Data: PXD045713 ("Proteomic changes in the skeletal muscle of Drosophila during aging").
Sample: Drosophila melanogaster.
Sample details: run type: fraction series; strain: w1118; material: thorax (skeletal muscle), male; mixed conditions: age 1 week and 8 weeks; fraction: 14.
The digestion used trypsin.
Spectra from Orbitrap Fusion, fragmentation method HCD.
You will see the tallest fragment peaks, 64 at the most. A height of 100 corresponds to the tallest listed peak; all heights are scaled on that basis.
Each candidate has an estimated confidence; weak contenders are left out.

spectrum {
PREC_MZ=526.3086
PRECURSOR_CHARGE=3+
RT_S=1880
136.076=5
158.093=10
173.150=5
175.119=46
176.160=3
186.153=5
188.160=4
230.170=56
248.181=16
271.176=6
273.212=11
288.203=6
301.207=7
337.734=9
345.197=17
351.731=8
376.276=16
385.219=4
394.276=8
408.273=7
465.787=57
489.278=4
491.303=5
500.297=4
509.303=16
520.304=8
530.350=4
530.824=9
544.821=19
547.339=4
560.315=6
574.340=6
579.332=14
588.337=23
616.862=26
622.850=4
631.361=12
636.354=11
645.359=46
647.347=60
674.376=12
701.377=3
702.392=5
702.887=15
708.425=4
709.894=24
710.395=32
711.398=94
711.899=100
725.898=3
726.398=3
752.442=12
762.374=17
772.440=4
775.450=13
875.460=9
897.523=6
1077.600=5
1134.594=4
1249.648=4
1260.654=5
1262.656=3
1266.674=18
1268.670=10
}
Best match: [+229.1629]-DK[+229.1629]IDSASNIR
Assignment confidence: 99%
Formula: C61[13C]8H119N17[15N]2O22
Calculated mass: 1575.8986 Da
Precursor mass error: +3.4 ppm
Bonds covered: 9 of 9
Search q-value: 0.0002
Precursor neutral mass: 1575.904 Da
Stretches of unproven order: none
Marked peaks:
158.093 y_1-NH3
175.119 y_1
230.170 tag ion
271.176 y_2-NH3
288.203 y_2
345.197 b_1
351.731 b_2++
385.219 y_3-NH3
408.273 b_3++
465.787 b_4++
489.278 y_4
500.297 b_5-H2O++
509.303 b_5++
520.304 p-H2O+++
544.821 b_6++
560.315 y_5
579.332 b_7-H2O++
588.337 b_7++
616.862 y_9++
636.354 b_8-H2O++
645.359 b_8++
647.347 y_6
762.374 y_7
875.460 y_8